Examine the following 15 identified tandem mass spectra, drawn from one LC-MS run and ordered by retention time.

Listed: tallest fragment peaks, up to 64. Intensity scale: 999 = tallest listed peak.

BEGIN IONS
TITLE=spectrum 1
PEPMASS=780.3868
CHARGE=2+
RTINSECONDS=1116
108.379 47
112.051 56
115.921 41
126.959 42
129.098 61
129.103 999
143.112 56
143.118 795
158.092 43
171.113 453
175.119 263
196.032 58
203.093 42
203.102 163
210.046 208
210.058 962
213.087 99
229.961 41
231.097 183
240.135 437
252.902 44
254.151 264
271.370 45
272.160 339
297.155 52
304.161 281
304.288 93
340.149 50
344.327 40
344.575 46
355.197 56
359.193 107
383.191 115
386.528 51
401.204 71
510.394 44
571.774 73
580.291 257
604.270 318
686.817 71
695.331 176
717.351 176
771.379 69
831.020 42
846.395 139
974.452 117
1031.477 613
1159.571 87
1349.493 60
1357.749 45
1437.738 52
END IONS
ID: AVTEKGQELGNEER
Match probability: 99%
Elemental formula: C63H106N20O26; Theoretical neutral mass: 1558.7587 Da; Bond coverage: 10 of 13; Order not shown by the fragments: A1-V2, G10-E12
Explained peaks:
* 143.118 = a2
* 158.092 = y1-NH3
* 171.113 = b2
* 175.119 = y1
* 203.102 = int(TE-CO)
* 213.087 = int(TE-H2O)
* 231.097 = int(TE)
* 254.151 = b3-H2O
* 272.160 = b3
* 304.161 = y2
* 359.193 = int(TEK)
* 383.191 = b4-H2O
* 401.204 = b4
* 571.774 = y10-NH3 2+
* 580.291 = y10 2+
* 604.270 = y5
* 686.817 = y12-NH3 2+
* 695.331 = y12 2+
* 717.351 = y6
* 771.379 = precursor-H2O 2+
* 846.395 = y7
* 974.452 = y8
* 1031.477 = y9
* 1159.571 = y10

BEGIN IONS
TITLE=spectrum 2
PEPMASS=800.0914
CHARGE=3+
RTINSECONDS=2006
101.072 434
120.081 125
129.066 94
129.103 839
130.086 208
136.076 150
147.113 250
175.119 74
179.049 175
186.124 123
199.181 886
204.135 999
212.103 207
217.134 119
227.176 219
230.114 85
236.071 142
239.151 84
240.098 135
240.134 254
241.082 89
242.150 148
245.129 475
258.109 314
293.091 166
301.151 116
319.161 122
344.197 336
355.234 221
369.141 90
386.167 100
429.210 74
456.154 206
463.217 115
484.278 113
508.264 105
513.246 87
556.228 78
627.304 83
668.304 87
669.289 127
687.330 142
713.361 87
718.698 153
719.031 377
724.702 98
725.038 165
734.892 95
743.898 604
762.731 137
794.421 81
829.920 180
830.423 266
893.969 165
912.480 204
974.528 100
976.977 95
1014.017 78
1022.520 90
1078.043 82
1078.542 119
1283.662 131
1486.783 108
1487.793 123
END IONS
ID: LIQEQKGDPNSTIIRELGSDGK
Match probability: 99%
Elemental formula: C101H172N30O37; Theoretical neutral mass: 2397.2500 Da; Bond coverage: 11 of 21; Order not shown by the fragments: G7-D8, P9-I13, I14-L17, G18-S19
Explained peaks:
* 101.072 = imm. Q
* 129.103 = y1-H2O
* 130.086 = y1-NH3
* 147.113 = y1
* 186.124 = y2-H2O
* 199.181 = a2
* 204.135 = y2
* 212.103 = int(PN)
* 227.176 = b2
* 230.114 = int(QE-CO)
* 240.098 = int(QE-H2O)
* 242.150 = int(IQ)
* 258.109 = int(QE)
* 301.151 = y3-H2O
* 319.161 = y3
* 355.234 = b3
* 386.167 = int(QEQ)
* 429.210 = int(QKGD)
* 463.217 = y5
* 484.278 = b4
* 687.330 = y7-H2O
* 724.702 = y20 3+
* 725.038 = y20 3+ M+1
* 734.892 = y14-H2O 2+
* 743.898 = y14 2+
* 794.421 = precursor-NH3 3+
* 829.920 = y16 2+
* 830.423 = y16 2+ M+1
* 893.969 = y17 2+
* 912.480 = b8
* 974.528 = y9
* 1022.520 = y19 2+
* 1078.043 = y20-NH3 2+
* 1078.542 = y20-NH3 2+ M+1
* 1486.783 = y14
* 1487.793 = y14 M+1

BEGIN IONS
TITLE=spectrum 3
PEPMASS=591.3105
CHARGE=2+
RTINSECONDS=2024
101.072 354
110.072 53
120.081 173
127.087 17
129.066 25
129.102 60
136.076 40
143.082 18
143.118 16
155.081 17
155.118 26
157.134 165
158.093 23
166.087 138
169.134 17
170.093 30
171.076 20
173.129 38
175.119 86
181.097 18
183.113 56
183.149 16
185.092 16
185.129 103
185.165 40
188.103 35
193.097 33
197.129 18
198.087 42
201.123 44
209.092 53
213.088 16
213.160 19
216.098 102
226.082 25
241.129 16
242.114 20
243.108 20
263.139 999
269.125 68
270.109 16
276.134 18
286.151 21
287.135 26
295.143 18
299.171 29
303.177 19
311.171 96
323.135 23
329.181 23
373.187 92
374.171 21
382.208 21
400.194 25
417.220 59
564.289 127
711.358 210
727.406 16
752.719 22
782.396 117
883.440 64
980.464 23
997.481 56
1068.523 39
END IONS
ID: LANTAFFNQR
Match probability: 90%
Elemental formula: C53H80N16O15; Theoretical neutral mass: 1180.5989 Da; Bond coverage: 9 of 9; Order not shown by the fragments: none
Explained peaks:
* 101.072 = imm. Q
* 120.081 = imm. F
* 157.134 = a2
* 158.093 = y1-NH3
* 175.119 = y1
* 185.129 = b2
* 269.125 = int(ANT-H2O)
* 286.151 = y2-NH3
* 287.135 = int(ANT)
* 299.171 = b3
* 303.177 = y2
* 382.208 = b4-H2O
* 400.194 = y3-NH3
* 417.220 = y3
* 564.289 = y4
* 711.358 = y5
* 782.396 = y6
* 883.440 = y7
* 980.464 = y8-NH3
* 997.481 = y8
* 1068.523 = y9

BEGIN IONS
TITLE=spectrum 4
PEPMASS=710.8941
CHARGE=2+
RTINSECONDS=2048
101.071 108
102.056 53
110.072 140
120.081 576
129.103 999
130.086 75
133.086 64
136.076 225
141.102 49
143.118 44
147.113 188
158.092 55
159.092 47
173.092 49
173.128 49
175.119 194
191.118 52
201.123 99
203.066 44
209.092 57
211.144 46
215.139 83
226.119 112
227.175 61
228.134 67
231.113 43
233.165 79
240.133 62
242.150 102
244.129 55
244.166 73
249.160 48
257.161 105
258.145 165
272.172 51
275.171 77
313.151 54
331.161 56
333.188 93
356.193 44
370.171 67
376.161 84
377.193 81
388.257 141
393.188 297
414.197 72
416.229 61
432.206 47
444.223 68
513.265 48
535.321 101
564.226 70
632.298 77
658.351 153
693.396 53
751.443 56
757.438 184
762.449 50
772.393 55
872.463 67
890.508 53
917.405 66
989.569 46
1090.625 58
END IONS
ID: SDKTVQNLFLQK
Match probability: 99%
Elemental formula: C63H105N17O20; Theoretical neutral mass: 1419.7722 Da; Bond coverage: 9 of 11; Order not shown by the fragments: S1-D2, N7-L8
Explained peaks:
* 101.071 = imm. Q
* 120.081 = imm. F
* 129.103 = y1-H2O
* 130.086 = y1-NH3
* 147.113 = y1
* 203.066 = b2
* 257.161 = y2-H2O
* 258.145 = y2-NH3
* 275.171 = y2
* 313.151 = b3-H2O
* 331.161 = b3
* 356.193 = int(QNL)
* 388.257 = y3
* 414.197 = b4-H2O
* 432.206 = b4
* 513.265 = b5-H2O
* 535.321 = y4
* 762.449 = y6
* 890.508 = y7
* 989.569 = y8
* 1090.625 = y9

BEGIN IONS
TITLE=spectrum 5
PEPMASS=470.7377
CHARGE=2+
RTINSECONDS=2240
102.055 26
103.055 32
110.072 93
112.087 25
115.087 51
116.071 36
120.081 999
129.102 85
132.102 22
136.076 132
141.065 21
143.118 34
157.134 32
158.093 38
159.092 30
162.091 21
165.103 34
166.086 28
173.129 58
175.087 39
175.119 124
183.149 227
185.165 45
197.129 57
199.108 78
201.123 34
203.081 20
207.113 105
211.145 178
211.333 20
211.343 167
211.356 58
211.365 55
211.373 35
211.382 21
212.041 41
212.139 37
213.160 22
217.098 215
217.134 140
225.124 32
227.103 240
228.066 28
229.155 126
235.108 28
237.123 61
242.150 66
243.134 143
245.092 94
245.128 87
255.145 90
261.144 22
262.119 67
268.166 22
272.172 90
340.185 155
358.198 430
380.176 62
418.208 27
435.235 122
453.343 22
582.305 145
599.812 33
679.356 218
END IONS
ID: FNPFYPR
Match probability: 98%
Elemental formula: C47H61N11O10; Theoretical neutral mass: 939.4603 Da; Bond coverage: 5 of 6; Order not shown by the fragments: F1-N2
Explained peaks:
* 112.087 = imm. R-NH3
* 120.081 = imm. F
* 136.076 = imm. Y
* 158.093 = y1-NH3
* 175.119 = y1
* 245.092 = b2-NH3
* 255.145 = y2-NH3
* 262.119 = b2
* 272.172 = y2
* 340.185 = y5 2+
* 418.208 = y3-NH3
* 435.235 = y3
* 582.305 = y4
* 679.356 = y5

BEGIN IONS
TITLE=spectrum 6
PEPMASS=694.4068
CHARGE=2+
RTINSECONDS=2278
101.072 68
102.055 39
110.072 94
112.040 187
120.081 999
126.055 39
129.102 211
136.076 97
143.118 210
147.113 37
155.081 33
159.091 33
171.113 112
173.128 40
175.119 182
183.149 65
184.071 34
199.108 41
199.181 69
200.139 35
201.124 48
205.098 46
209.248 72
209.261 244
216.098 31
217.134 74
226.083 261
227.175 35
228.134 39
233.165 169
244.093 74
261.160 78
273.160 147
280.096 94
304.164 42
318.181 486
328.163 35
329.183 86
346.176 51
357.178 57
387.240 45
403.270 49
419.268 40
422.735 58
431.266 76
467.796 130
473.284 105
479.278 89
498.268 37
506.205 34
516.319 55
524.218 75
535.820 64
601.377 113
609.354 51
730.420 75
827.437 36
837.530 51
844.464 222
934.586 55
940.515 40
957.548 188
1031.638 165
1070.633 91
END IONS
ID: GLFIINEKGQLR
Match probability: 99%
Elemental formula: C63H106N18O17; Theoretical neutral mass: 1386.7983 Da; Bond coverage: 8 of 11; Order not shown by the fragments: G1-L2, G9-L11
Explained peaks:
* 101.072 = imm. Q
* 102.055 = imm. E
* 120.081 = imm. F
* 143.118 = a2
* 171.113 = b2
* 175.119 = y1
* 199.181 = int(II-CO)
* 200.139 = int(IN-CO)
* 216.098 = int(NE-CO)
* 226.083 = int(NE-H2O)
* 227.175 = int(II)
* 228.134 = int(IN)
* 233.165 = int(LF-CO)
* 244.093 = int(NE)
* 261.160 = int(LF)
* 318.181 = b3
* 357.178 = int(INE)
* 403.270 = a4
* 422.735 = y7 2+
* 431.266 = b4
* 473.284 = y4
* 479.278 = y8 2+
* 535.820 = y9 2+
* 601.377 = y5
* 609.354 = y10 2+
* 730.420 = y6
* 827.437 = y7-NH3
* 844.464 = y7
* 940.515 = y8-NH3
* 957.548 = y8
* 1070.633 = y9

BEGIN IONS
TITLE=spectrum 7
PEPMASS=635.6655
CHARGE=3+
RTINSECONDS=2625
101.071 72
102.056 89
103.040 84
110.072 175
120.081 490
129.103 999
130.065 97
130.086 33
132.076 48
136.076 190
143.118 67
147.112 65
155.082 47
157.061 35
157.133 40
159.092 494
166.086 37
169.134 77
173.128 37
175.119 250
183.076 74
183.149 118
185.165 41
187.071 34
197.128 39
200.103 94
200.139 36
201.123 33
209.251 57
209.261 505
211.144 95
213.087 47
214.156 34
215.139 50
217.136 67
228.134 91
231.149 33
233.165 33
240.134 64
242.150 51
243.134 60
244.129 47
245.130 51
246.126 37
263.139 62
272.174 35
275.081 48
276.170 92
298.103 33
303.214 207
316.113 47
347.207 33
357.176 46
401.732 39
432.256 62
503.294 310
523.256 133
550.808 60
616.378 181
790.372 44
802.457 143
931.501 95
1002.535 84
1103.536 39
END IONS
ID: FKAQADELAEWLAEKR
Match probability: 99%
Elemental formula: C86H133N23O26; Theoretical neutral mass: 1903.9792 Da; Bond coverage: 11 of 15; Order not shown by the fragments: F1-K2, Q4-E7
Explained peaks:
* 101.071 = imm. Q
* 102.056 = imm. E
* 120.081 = imm. F
* 159.092 = imm. W
* 175.119 = y1
* 276.170 = b2
* 298.103 = int(ADE-H2O)
* 303.214 = y2
* 316.113 = int(ADE)
* 347.207 = b3
* 401.732 = y6 2+
* 432.256 = y3
* 503.294 = y4
* 616.378 = y5
* 790.372 = b7
* 802.457 = y6
* 931.501 = y7
* 1002.535 = y8
* 1103.536 = b10

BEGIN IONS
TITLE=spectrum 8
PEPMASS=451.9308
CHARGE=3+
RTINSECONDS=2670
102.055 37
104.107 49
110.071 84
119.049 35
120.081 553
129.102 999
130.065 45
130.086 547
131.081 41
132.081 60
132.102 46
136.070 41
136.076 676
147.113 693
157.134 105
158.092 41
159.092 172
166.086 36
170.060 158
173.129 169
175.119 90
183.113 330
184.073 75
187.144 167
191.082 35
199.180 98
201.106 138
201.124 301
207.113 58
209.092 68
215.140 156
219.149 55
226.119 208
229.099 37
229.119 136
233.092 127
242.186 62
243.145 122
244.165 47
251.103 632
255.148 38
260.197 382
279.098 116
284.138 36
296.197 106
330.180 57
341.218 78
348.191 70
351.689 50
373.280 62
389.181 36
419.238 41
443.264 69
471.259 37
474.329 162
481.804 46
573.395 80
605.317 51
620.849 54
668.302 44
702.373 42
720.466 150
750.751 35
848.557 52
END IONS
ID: LDYNKFVTLIK
Match probability: 99%
Elemental formula: C65H104N14O17; Theoretical neutral mass: 1352.7704 Da; Bond coverage: 10 of 10; Protein: Uncharacterized protein (BOX15_Mlig010589g1, A0A267DI56); Protein's organism: Macrostomum lignano; Order not shown by the fragments: none
Explained peaks:
* 120.081 = imm. F
* 129.102 = y1-H2O
* 130.086 = y1-NH3
* 136.076 = imm. Y
* 147.113 = y1
* 187.144 = y3 2+
* 201.124 = a2
* 215.140 = int(TL)
* 229.119 = b2
* 242.186 = y2-H2O
* 243.145 = int(NK)
* 251.103 = int(DY-CO)
* 260.197 = y2
* 279.098 = int(DY)
* 330.180 = int(FVT-H2O)
* 348.191 = int(FVT)
* 373.280 = y3
* 474.329 = y4
* 481.804 = y8 2+
* 573.395 = y5
* 620.849 = y10 2+
* 720.466 = y6
* 848.557 = y7

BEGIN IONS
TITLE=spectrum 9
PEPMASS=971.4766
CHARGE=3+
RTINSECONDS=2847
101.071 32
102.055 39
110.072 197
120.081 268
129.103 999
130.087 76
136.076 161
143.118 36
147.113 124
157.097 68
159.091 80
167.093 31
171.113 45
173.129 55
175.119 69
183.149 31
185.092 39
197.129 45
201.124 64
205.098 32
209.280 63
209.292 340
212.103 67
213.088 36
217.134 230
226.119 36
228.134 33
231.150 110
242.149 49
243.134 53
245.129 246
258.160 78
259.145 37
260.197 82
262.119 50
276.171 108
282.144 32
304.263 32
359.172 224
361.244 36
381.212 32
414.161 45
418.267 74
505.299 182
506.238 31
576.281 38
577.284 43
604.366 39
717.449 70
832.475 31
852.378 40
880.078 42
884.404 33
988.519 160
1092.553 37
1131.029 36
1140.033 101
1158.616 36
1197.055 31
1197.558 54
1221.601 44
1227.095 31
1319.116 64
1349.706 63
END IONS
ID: KFPFNPNMTEGHYKEMEDLVSGTLK
Match probability: 90%
Elemental formula: C130H198N32O40S2; Theoretical neutral mass: 2911.3885 Da; Bond coverage: 14 of 24; Order not shown by the fragments: K1-F2, P3-F4, P6-Y13, M16-E17
Explained peaks:
* 102.055 = imm. E
* 110.072 = imm. H
* 120.081 = imm. F
* 129.103 = y1-H2O
* 130.087 = y1-NH3
* 136.076 = imm. Y
* 147.113 = y1
* 201.124 = y4-NH3 2+
* 258.160 = b2-H2O
* 259.145 = b2-NH3
* 260.197 = y2
* 276.171 = b2
* 359.172 = int(PFN)
* 361.244 = y3
* 418.267 = y4
* 505.299 = y5
* 506.238 = int(FPFN)
* 604.366 = y6
* 717.449 = y7
* 832.475 = y8
* 1092.553 = y10
* 1131.029 = y20-H2O 2+
* 1140.033 = y20 2+
* 1197.055 = y21 2+
* 1197.558 = y21 2+ M+1
* 1221.601 = y11
* 1319.116 = y23 2+
* 1349.706 = y12

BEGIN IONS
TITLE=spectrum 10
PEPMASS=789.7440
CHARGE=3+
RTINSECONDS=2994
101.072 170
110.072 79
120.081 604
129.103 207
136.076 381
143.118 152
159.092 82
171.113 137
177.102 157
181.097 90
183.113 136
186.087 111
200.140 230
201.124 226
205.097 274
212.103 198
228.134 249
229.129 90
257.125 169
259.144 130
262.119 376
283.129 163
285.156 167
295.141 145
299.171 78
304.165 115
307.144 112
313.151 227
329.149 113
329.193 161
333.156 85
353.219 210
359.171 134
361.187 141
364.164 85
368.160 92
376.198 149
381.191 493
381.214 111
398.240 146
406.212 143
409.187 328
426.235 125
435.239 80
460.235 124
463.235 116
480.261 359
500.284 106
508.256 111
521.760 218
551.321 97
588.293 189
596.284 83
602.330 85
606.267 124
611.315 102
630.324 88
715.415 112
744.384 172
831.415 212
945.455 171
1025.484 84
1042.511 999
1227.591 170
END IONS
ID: QVGIIGFPTNLGQPNSGVQMGPR
Match probability: 99%
Elemental formula: C103H167N31O31S; Theoretical neutral mass: 2366.2165 Da; Bond coverage: 12 of 22; Order not shown by the fragments: Q1-V2, I5-F7, P8-L11, G12-Q13, G17-V18, G21-R23
Explained peaks:
* 101.072 = a1
* 120.081 = imm. F
* 200.140 = a2
* 228.134 = b2
* 285.156 = b3
* 295.141 = int(PTN-H2O)
* 299.171 = int(LGQ)
* 313.151 = int(PTN)
* 329.193 = y3
* 381.214 = b4-NH3
* 398.240 = b4
* 426.235 = int(PTNL)
* 460.235 = y4
* 521.760 = y10 2+
* 551.321 = b6-NH3
* 588.293 = y5
* 611.315 = int(PTNLGQ)
* 715.415 = b7
* 744.384 = y7
* 831.415 = y8
* 945.455 = y9
* 1025.484 = y10-NH3
* 1042.511 = y10
* 1227.591 = y12

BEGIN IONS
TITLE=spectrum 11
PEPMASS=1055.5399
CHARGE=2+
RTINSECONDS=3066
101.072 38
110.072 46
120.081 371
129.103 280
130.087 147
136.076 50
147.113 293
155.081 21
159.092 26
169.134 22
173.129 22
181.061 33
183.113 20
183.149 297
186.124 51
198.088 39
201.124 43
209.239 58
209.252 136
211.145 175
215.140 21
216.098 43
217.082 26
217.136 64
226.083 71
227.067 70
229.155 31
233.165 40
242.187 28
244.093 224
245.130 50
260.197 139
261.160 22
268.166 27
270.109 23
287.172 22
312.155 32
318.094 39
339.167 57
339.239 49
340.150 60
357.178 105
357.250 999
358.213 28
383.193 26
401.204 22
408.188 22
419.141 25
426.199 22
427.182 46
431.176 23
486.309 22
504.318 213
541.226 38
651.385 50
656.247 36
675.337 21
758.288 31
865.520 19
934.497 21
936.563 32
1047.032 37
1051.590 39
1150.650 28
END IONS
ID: QDLSDDTGKVDATLFFPLK
Match probability: 99%
Elemental formula: C95H148N22O32; Theoretical neutral mass: 2109.0630 Da; Bond coverage: 11 of 18; Order not shown by the fragments: Q1-D2, S4-K9, T13-L14
Explained peaks:
* 101.072 = a1
* 120.081 = imm. F
* 129.103 = y1-H2O
* 130.087 = y1-NH3
* 147.113 = y1
* 173.129 = int(LS-CO)
* 183.113 = int(LS-H2O)
* 183.149 = int(PL-CO)
* 186.124 = int(GK)
* 201.124 = int(LS)
* 211.145 = int(PL)
* 215.140 = int(TL)
* 216.098 = a2
* 217.082 = int(DT)
* 217.136 = int(FP-CO)
* 226.083 = b2-H2O
* 227.067 = b2-NH3
* 233.165 = int(LF-CO)
* 242.187 = y2-H2O
* 244.093 = b2
* 245.130 = int(FP)
* 260.197 = y2
* 261.160 = int(LF)
* 287.172 = int(TGK)
* 318.094 = int(SDD)
* 339.167 = b3-H2O
* 339.239 = y3-H2O
* 340.150 = b3-NH3
* 357.178 = b3
* 357.250 = y3
* 358.213 = int(FPL)
* 401.204 = int(DATL)
* 419.141 = int(SDDT)
* 426.199 = b4-H2O
* 427.182 = b4-NH3
* 431.176 = int(DLSD)
* 486.309 = y4-H2O
* 504.318 = y4
* 541.226 = b5-H2O
* 651.385 = y5
* 656.247 = b6-H2O
* 758.288 = b7-NH3
* 865.520 = y7
* 936.563 = y8
* 1047.032 = precursor-NH3 2+
* 1051.590 = y9
* 1150.650 = y10

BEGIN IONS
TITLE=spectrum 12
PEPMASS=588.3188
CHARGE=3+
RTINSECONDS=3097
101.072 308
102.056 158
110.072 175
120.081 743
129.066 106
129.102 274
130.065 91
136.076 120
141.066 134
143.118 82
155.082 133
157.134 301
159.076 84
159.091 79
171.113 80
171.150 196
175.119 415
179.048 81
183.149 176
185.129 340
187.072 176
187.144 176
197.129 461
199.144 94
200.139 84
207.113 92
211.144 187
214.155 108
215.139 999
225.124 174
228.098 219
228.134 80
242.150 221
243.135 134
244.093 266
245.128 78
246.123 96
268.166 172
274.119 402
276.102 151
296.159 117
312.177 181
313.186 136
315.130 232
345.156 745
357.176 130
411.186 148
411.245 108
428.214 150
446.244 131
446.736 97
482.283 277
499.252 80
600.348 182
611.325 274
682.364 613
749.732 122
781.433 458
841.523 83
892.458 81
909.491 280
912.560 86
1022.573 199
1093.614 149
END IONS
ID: ELADQLALQVAEAVHR
Match probability: 99%
Elemental formula: C76H127N23O25; Theoretical neutral mass: 1761.9373 Da; Bond coverage: 11 of 15; Order not shown by the fragments: E1-L2, A3-L6
Explained peaks:
* 101.072 = imm. Q
* 102.056 = a1
* 110.072 = imm. H
* 175.119 = y1
* 215.139 = a2
* 225.124 = b2-H2O
* 243.135 = b2
* 296.159 = b3-H2O
* 312.177 = y2
* 313.186 = int(QLA)
* 315.130 = int(ADQ)
* 357.176 = int(DQL)
* 411.186 = b4-H2O
* 411.245 = y3
* 428.214 = int(LADQ)
* 446.244 = y8-H2O 2+
* 446.736 = y8-NH3 2+
* 482.283 = y4
* 611.325 = y5
* 682.364 = y6
* 781.433 = y7
* 892.458 = y8-NH3
* 909.491 = y8
* 1022.573 = y9
* 1093.614 = y10

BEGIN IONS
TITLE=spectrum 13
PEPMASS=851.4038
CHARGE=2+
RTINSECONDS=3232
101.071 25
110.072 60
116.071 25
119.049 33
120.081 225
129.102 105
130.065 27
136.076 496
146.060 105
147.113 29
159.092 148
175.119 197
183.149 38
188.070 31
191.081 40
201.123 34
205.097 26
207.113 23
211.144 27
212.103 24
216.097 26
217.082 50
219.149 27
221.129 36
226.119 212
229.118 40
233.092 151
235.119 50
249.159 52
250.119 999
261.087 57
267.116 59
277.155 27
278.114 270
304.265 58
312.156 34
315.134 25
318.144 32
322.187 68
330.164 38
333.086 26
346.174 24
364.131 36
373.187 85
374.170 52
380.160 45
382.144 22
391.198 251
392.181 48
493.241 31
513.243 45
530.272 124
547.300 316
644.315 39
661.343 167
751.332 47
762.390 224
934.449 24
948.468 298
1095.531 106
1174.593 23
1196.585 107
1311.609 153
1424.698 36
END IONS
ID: NYLDTFWTNPQFR
Match probability: 99%
Elemental formula: C80H108N20O22; Theoretical neutral mass: 1700.7947 Da; Bond coverage: 10 of 12; Order not shown by the fragments: N1-Y2, P10-Q11
Explained peaks:
* 101.071 = imm. Q
* 120.081 = imm. F
* 136.076 = imm. Y
* 159.092 = imm. W
* 175.119 = y1
* 201.123 = int(LD-CO)
* 212.103 = int(NP)
* 216.097 = int(TN)
* 217.082 = int(DT)
* 226.119 = int(PQ)
* 229.118 = int(LD)
* 249.159 = int(YL-CO)
* 250.119 = a2
* 261.087 = b2-NH3
* 277.155 = int(YL)
* 278.114 = b2
* 312.156 = int(LDT-H2O)
* 322.187 = y2
* 330.164 = int(LDT)
* 373.187 = b3-H2O
* 374.170 = b3-NH3
* 391.198 = b3
* 392.181 = int(YLD)
* 530.272 = y4-NH3
* 547.300 = y4
* 644.315 = y5-NH3
* 661.343 = y5
* 762.390 = y6
* 948.468 = y7
* 1095.531 = y8
* 1196.585 = y9
* 1311.609 = y10
* 1424.698 = y11

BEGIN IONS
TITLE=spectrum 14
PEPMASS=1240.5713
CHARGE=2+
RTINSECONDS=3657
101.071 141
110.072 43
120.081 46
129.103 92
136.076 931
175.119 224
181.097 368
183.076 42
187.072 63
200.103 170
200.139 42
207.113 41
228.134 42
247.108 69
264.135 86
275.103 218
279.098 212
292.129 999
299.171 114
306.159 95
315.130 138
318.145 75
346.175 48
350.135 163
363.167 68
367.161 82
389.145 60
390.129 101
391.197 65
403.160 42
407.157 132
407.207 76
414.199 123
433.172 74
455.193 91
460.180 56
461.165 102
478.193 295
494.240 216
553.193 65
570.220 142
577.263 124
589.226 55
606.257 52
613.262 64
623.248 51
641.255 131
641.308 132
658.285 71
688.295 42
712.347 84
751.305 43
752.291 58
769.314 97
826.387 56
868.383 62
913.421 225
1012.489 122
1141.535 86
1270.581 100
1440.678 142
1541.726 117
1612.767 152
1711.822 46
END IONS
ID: YQYDAQVATGIEEVSNAFSTMR
Match probability: 99%
Elemental formula: C107H162N28O38S; Theoretical neutral mass: 2479.1326 Da; Bond coverage: 19 of 21; Order not shown by the fragments: Y1-Q2, G10-I11
Explained peaks:
* 101.071 = imm. Q
* 120.081 = imm. F
* 136.076 = imm. Y
* 175.119 = y1
* 187.072 = int(DA)
* 200.103 = int(AQ)
* 200.139 = int(QV-CO)
* 228.134 = int(QV)
* 264.135 = a2
* 275.103 = b2-NH3
* 279.098 = int(YD)
* 292.129 = b2
* 299.171 = int(AQV)
* 306.159 = y2
* 315.130 = int(DAQ)
* 350.135 = int(YDA)
* 407.157 = int(QYD)
* 407.207 = y3
* 414.199 = int(DAQV)
* 455.193 = b3
* 478.193 = int(QYDA)
* 494.240 = y4
* 553.193 = b4-NH3
* 570.220 = b4
* 613.262 = a5
* 623.248 = b5-H2O
* 641.255 = b5
* 641.308 = y5
* 712.347 = y6
* 751.305 = b6-H2O
* 752.291 = b6-NH3
* 769.314 = b6
* 826.387 = y7
* 868.383 = b7
* 913.421 = y8
* 1012.489 = y9
* 1141.535 = y10
* 1270.581 = y11
* 1440.678 = y13
* 1541.726 = y14
* 1612.767 = y15
* 1711.822 = y16

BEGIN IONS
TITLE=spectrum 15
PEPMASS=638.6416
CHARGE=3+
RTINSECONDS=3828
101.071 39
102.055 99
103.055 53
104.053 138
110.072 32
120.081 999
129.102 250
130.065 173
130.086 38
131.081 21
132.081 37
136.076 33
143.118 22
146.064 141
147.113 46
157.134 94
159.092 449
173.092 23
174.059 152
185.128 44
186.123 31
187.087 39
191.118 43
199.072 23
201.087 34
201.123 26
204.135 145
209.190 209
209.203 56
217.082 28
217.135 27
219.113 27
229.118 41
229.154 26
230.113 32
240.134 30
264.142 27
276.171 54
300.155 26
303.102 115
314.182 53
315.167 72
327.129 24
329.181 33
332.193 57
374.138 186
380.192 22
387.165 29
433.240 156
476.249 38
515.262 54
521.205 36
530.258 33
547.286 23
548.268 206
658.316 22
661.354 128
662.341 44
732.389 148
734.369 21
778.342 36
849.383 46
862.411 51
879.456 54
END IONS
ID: [Acetyl]-MEAFKEAWFAIDTQGK
Match probability: 99%
Elemental formula: C88H128N20O26S; Theoretical neutral mass: 1912.9029 Da; Bond coverage: 14 of 15; Order not shown by the fragments: K5-E6
Explained peaks:
* 101.071 = imm. Q
* 102.055 = imm. E
* 104.053 = imm. M
* 120.081 = imm. F
* 129.102 = y1-H2O
* 130.086 = y1-NH3
* 146.064 = a1
* 147.113 = y1
* 157.134 = int(AI-CO)
* 159.092 = imm. W
* 173.092 = int(EA-CO)
* 174.059 = b1
* 185.128 = int(AI)
* 186.123 = y2-H2O
* 191.118 = int(AF-CO)
* 199.072 = int(DT-H2O)
* 201.087 = int(EA)
* 201.123 = int(ID-CO)
* 204.135 = y2
* 217.082 = int(DT)
* 219.113 = int(AF)
* 229.118 = int(ID)
* 230.113 = int(TQ)
* 276.171 = int(FK)
* 300.155 = int(AID)
* 303.102 = b2
* 314.182 = y3-H2O
* 315.167 = y3-NH3
* 329.181 = int(KEA)
* 332.193 = y3
* 374.138 = b3
* 387.165 = int(EAW)
* 433.240 = y4
* 476.249 = int(EAFK)
* 515.262 = int(KEAW)
* 521.205 = b4
* 530.258 = y5-H2O
* 548.268 = y5
* 661.354 = y6
* 732.389 = y7
* 778.342 = b6
* 849.383 = b7
* 879.456 = y8

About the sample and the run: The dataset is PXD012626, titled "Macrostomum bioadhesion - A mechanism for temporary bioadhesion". organism=Macrostomum lignano. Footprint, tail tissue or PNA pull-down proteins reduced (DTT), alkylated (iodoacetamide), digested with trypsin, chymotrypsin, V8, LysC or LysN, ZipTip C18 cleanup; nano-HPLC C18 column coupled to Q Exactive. Recorded for this sample: strain: DV1. Protein digestion was performed with trypsin. For these measurements the instrument was Q Exactive and fragmentation was done by HCD.